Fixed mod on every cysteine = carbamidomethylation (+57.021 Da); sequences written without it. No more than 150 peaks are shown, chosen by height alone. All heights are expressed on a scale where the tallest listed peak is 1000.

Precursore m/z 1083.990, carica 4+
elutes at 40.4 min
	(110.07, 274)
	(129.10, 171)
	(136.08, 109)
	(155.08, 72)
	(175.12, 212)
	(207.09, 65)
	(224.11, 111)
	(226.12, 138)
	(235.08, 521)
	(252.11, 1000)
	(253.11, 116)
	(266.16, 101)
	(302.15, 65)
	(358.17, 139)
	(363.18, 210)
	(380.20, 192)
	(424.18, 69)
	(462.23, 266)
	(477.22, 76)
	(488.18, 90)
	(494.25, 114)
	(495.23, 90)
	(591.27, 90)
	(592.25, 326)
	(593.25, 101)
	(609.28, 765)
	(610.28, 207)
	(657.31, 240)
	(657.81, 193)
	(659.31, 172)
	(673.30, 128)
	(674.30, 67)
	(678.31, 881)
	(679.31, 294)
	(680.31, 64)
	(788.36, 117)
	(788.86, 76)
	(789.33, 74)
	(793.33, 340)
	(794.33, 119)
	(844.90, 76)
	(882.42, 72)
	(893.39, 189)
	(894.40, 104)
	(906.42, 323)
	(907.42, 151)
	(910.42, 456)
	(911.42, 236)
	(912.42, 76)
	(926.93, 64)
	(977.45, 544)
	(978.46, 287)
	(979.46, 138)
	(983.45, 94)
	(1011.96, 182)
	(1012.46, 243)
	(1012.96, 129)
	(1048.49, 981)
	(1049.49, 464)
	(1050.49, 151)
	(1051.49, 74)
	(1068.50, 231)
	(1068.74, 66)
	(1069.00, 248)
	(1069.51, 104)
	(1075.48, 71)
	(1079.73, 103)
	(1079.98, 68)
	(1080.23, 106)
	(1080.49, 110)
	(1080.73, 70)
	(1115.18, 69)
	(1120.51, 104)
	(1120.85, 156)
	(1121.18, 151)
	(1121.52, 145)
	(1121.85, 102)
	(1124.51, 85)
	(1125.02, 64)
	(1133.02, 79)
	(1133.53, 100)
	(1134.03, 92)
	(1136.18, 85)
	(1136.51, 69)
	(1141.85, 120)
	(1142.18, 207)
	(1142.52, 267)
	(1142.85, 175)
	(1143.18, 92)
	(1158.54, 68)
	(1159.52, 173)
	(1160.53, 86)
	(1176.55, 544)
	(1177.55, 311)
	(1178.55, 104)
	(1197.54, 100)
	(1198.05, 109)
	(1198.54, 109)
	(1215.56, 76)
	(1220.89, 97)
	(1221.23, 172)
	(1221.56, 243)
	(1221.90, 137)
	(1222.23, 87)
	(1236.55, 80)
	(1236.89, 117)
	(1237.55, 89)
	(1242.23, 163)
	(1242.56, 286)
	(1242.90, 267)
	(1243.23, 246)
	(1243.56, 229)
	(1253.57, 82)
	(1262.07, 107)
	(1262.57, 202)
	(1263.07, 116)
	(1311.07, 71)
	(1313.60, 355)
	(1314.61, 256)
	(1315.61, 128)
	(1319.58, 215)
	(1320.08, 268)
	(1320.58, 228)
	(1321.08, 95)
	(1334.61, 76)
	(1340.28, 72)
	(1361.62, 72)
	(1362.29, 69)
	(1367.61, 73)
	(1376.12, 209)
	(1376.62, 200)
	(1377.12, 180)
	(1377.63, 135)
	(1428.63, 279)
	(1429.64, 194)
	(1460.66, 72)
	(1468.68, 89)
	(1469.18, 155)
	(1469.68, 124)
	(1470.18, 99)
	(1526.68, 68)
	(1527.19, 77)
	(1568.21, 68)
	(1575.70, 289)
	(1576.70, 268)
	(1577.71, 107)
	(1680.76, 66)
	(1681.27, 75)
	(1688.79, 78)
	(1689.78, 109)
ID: NHKNDPGFPQM(+15.99)DGKLDEEELGNYLFDHQAALDSEGTER [99%]
Chemical formula: C184H274N52O68S
Calculated mass: 4331.9302 Da
Intensity explained: 84%
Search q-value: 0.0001
Order taken from the database: N1-H2, P6-F8, P9-D12, G13-K14, N22-Y23, G35-E37
Fragment assignments: {"110.07": "imm. H", "136.08": "imm. Y", "155.08": "internal-PG", "175.12": "y1", "224.11": "a2", "226.12": "internal-PQ", "235.08": "b2-NH3", "252.11": "b2", "253.11": "b2 isotope", "266.16": "internal-HK", "302.15": "internal-PGF", "358.17": "internal-KND", "363.18": "b3-NH3", "380.20": "b3", "462.23": "y4", "477.22": "b4-NH3", "488.18": "internal-PQM(+15.99)D", "494.25": "b4", "495.23": "b9-H2O^2+", "591.27": "y5", "592.25": "b5-NH3", "593.25": "b5-NH3 isotope", "609.28": "b5", "610.28": "b5 isotope", "657.31": "y12^2+", "657.81": "y12^2+ isotope", "673.30": "internal-PQM(+15.99)DGK", "674.30": "internal-PGFPQM(+15.99)", "678.31": "y6", "679.31": "y6 isotope", "680.31": "y6 2nd isotope", "788.36": "y14^2+", "788.86": "y14^2+ isotope", "793.33": "y7", "794.33": "y7 isotope", "844.90": "y15^2+", "882.42": "a8", "893.39": "b8-NH3", "894.40": "b8-NH3 isotope", "906.42": "y8", "907.42": "y8 isotope", "910.42": "b8", "911.42": "b8 isotope", "912.42": "b8 2nd isotope", "977.45": "y9", "978.46": "y9 isotope", "979.46": "y9 2nd isotope", "983.45": "y17^2+", "1011.96": "y18^2+", "1012.46": "y18^2+ isotope", "1012.96": "y18^2+ 2nd isotope", "1048.49": "y10", "1049.49": "y10 isotope", "1050.49": "y10 2nd isotope", "1068.50": "y19^2+", "1069.00": "y19^2+ isotope", "1069.51": "y19^2+ 2nd isotope", "1079.73": "precursor-NH3^4+", "1079.98": "precursor-NH3^4+ isotope", "1080.23": "precursor-NH3^4+ 2nd isotope", "1080.49": "precursor-NH3^4+ 3rd isotope", "1124.51": "y20-NH3^2+", "1125.02": "y20-NH3^2+ isotope", "1133.02": "y20^2+", "1133.53": "y20^2+ isotope", "1134.03": "y20^2+ 2nd isotope", "1141.85": "y30^3+", "1142.18": "y30^3+ isotope", "1142.52": "y30^3+ 2nd isotope", "1142.85": "y30^3+ 3rd isotope", "1158.54": "y11-H2O", "1159.52": "y11-NH3", "1160.53": "y11-NH3 isotope", "1176.55": "y11", "1177.55": "y11 isotope", "1178.55": "y11 2nd isotope", "1197.54": "y21^2+", "1198.05": "y21^2+ isotope", "1198.54": "y21^2+ 2nd isotope", "1242.23": "y33^3+", "1242.56": "y33^3+ isotope", "1242.90": "y33^3+ 2nd isotope", "1243.23": "y33^3+ 3rd isotope", "1262.07": "y22^2+", "1262.57": "y22^2+ isotope", "1263.07": "y22^2+ 2nd isotope", "1311.07": "y23-NH3^2+", "1313.60": "y12", "1314.61": "y12 isotope", "1315.61": "y12 2nd isotope", "1319.58": "y23^2+", "1320.08": "y23^2+ isotope", "1320.58": "y23^2+ 2nd isotope", "1321.08": "y23^2+ 3rd isotope", "1367.61": "y24-NH3^2+", "1376.12": "y24^2+", "1376.62": "y24^2+ isotope", "1377.12": "y24^2+ 2nd isotope", "1377.63": "y24^2+ 3rd isotope", "1428.63": "y13", "1429.64": "y13 isotope", "1468.68": "y26^2+", "1469.18": "y26^2+ isotope", "1469.68": "y26^2+ 2nd isotope", "1470.18": "y26^2+ 3rd isotope", "1575.70": "y14", "1576.70": "y14 isotope", "1577.71": "y14 2nd isotope", "1688.79": "y15"}

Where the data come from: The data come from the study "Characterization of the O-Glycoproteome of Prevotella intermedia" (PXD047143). Sample organism: Prevotella intermedia ATCC 25611 = DSM 20706. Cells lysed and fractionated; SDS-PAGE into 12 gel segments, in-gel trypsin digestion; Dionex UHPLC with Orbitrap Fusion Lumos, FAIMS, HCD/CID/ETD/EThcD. Recorded for this sample: strain: ATCC 25611. Proteins were cut into peptides with trypsin. Instrument used: Orbitrap Fusion Lumos.